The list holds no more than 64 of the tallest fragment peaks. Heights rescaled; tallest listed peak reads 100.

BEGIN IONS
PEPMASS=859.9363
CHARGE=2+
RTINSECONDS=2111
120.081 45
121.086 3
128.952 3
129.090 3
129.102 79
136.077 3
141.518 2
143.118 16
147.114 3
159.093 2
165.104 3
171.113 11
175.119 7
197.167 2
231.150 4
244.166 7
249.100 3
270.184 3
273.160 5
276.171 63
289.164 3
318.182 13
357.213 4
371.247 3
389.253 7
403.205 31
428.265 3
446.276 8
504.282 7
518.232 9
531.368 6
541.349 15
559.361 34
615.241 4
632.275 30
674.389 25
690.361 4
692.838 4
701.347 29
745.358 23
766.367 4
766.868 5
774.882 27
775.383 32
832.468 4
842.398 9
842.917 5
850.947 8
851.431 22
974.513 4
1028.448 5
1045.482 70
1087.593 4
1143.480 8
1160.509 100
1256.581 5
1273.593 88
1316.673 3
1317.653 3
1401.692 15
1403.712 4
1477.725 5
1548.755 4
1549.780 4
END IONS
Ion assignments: y(1) +R 175.12, y(2) +N 289.16, y(3) +N 403.21, y(4) +D 518.23, y(5) +N 632.28, y(6) +I 745.36, y(8) +WN 1045.48, y(9) +D 1160.51, y(10) +L 1273.59, y(11) +K 1401.69, y(11)(2+) 701.35, y(12) +F 1548.76, y(12)(2+) 774.88, b(2) +GI 171.11, b(3) +F 318.18, b(4) +K 446.28, b(5) +L 559.36, b(6) +D 674.39, b(8) +WN 974.51, b(9) +I 1087.59, b(11) +ND 1316.67, y(8)-NH3 1028.45, y(9)-NH3 1143.48, y(11)-NH3(2+) 692.84, y(12)-NH3(2+) 766.37, b(4)-H2O 428.27, b(5)-H2O 541.35, a(2) 143.12, a(5) 531.37, int(FK) 276.17, int(KLD) 357.21, int(IFK) 389.25, int(FKLD) 504.28, F immonium 120.08, W immonium 159.09, F immonium isotope 121.09, y(12)-NH3(2+) isotope 766.87, y(12)(2+) isotope 775.38
Candidates, best first: {"GIFKLDWNINDNNR": 0.99}
Formula: C76H115N23O23
Monoisotopic mass: 1717.8536 Da
Precursor error: +2.6 ppm
Matched intensity: 80%
Bonds covered: 11 of 13
From protein: TonB-dependent receptor plug (Celly_0308, F0RHN4)
Location: 356-369
Taxon: Cellulophaga lytica
Measured neutral mass: 1717.858 Da
Order taken from the database: G1-I2, W7-N8

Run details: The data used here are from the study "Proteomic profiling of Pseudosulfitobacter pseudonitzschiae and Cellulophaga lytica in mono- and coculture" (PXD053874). The study's record names Cellulophaga lytica and Pseudosulfitobacter pseudonitzschiae. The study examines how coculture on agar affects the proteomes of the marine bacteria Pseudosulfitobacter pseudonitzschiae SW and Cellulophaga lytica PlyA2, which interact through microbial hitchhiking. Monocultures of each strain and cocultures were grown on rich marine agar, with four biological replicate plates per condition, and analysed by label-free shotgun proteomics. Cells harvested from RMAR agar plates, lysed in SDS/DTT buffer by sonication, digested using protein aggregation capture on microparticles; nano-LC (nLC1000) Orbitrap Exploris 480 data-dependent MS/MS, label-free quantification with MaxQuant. The sample: material: cells from agar colonies; medium: RMAR agar (1.2% agar). Proteolysis was carried out with trypsin. Spectra were acquired by HCD fragmentation; the instrument was Orbitrap Exploris 480.